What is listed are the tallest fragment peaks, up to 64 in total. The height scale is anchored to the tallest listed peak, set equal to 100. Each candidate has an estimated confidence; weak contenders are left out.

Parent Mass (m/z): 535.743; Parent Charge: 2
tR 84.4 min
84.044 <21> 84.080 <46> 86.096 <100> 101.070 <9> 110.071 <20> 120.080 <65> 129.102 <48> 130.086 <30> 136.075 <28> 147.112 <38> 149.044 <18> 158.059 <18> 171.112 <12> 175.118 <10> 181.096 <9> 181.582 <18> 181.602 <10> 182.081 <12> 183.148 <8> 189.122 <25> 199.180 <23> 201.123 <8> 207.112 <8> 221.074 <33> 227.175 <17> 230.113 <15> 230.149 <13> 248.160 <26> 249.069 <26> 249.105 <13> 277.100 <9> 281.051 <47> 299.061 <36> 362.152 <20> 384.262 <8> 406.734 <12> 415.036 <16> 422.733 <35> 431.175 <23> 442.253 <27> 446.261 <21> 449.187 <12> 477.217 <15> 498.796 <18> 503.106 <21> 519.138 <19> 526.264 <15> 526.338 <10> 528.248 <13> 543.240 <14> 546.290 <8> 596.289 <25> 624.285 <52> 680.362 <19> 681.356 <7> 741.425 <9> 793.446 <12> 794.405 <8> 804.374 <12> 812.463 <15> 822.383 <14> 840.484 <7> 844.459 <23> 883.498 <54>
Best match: no confident match

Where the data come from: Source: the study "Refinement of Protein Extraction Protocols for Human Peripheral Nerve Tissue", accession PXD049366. The sample was taken from Homo sapiens. The sample: material: sural nerve tissue, fresh frozen; extract: RIPA buffer then 8 M urea, Bullet Blender; dose: 10000 µg tissue. The peptides result from digestion with trypsin. Spectra were recorded on Orbitrap Eclipse using HCD fragmentation.